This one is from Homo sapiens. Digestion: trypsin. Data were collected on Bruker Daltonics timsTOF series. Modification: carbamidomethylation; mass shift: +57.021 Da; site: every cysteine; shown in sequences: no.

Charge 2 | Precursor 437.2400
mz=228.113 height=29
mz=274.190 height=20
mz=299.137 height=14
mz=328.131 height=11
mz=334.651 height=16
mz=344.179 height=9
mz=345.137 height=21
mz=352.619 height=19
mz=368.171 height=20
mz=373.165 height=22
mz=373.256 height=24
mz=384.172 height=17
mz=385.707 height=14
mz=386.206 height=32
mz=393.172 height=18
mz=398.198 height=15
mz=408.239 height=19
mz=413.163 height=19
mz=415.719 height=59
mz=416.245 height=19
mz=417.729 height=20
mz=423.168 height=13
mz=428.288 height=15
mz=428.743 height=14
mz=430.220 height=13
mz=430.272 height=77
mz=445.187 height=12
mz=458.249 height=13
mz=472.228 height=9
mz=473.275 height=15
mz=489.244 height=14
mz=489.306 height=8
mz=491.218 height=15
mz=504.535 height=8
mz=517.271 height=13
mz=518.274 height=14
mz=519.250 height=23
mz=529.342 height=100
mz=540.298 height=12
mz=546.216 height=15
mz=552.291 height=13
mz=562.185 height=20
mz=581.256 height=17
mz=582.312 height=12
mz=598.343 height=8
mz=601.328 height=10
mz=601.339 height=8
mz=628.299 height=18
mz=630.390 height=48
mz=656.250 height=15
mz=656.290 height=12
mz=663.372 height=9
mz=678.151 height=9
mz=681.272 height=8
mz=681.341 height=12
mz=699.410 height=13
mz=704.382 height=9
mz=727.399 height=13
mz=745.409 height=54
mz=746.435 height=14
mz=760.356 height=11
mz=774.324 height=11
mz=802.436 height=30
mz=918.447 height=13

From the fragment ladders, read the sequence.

Converting the precursor at m/z 437.2400 (2+) to neutral mass gives 872.465 Da.

Series: y; read from: C-terminus; start: water plus a proton (19.018):
y2 274.190: +255.172 = a gap consistent with R + V
y3 373.256: +99.066 = V
y4 430.272: +57.016 = G
y5 529.342: +99.070 = V
y6 630.390: +101.048 = T
y7 745.409: +115.019 = D
y8 802.436: +57.027 = G
Whole peptide (MH+) minus the last y ion: 71.04 = A

Together the steps give AGDTVGV[255.172 Da], with each open stretch written as its mass.

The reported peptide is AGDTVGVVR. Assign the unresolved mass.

255.172 = VR (calculated 255.170)
The peptide's calculated mass is 872.472 Da.

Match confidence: secure, 99%
Annotated peaks: 274.190: y2, 345.137: b4, 373.256: y3, 430.272: y4, 529.342: y5, 630.390: y6, 681.341: b8-H2O, 727.399: y7-H2O, 745.409: y7, 802.436: y8